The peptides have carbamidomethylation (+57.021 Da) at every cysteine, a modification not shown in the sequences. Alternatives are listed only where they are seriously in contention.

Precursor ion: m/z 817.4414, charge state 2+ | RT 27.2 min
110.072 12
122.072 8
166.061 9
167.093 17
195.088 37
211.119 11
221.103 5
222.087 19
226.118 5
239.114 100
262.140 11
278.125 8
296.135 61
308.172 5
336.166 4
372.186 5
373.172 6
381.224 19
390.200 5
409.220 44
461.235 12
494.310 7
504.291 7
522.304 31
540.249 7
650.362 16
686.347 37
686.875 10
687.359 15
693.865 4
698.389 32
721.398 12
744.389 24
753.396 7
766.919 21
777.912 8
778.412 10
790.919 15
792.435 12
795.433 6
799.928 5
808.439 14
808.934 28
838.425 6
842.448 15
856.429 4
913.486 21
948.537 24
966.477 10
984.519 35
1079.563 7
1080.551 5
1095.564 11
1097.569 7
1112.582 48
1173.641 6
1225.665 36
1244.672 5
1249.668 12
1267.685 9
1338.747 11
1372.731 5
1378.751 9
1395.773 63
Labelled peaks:
110.07  imm. H
167.09  internal HG-CO
195.09  internal HG
211.12  a2
221.10  b2-H2O
226.12  internal PQ
239.11  b2
262.14  y2
278.13  b3-H2O
296.14  b3
308.17  internal HGL
372.19  y3-H2O
373.17  y3-NH3
381.22  a4
390.20  y3
409.22  b4
461.24  y4
494.31  a5
504.29  b5-H2O
522.30  b5
650.36  b6
686.35  y6
686.88  b13^2+
698.39  y13^2+
721.40  b7
744.39  b14^2+
766.92  y14^2+
792.44  b8
808.44  prec-H2O^2+
808.93  prec-NH3^2+
842.45  y7
913.49  y8
948.54  b9
984.52  y9
1095.56  y10-NH3
1112.58  y10
1173.64  b11
1225.67  y11
1338.75  y12
1378.75  y13-NH3
1395.77  y13
What it could be:
#1 THGLLQAARPQAQDK [near certain]
Calculated mass: 1632.8696 Da
Precursor error: -0.8 ppm
Backbone bonds with an ion: 13 of 14

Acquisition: Derived from Homo sapiens. Enzyme used for proteolysis: trypsin. The technique used to fragment the peptides was HCD.